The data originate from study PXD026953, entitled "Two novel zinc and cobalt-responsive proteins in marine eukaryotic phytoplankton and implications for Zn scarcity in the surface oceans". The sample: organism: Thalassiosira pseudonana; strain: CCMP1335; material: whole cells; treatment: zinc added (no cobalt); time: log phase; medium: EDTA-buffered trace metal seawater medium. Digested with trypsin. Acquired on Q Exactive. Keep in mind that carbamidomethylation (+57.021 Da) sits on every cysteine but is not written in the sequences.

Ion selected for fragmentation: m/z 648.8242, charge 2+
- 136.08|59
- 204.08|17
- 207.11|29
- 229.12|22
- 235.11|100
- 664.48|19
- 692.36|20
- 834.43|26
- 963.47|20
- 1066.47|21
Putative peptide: SFVKSIDGNDSK (prob. 90%)
Chemical formula: C55H89N15O21
Calculated mass: 1295.6357 Da
Bond coverage: 3 of 11
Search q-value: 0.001
Protein match: Uncharacterized protein (CTEN210_08468, A0AAD3H636)
Residues: 2323-2334
Observed mass: 1295.634 Da
Labelled peaks: 207.11 a2+, 229.12 ID internal, 235.11 b2+, 834.43 b8+, 963.47 y9+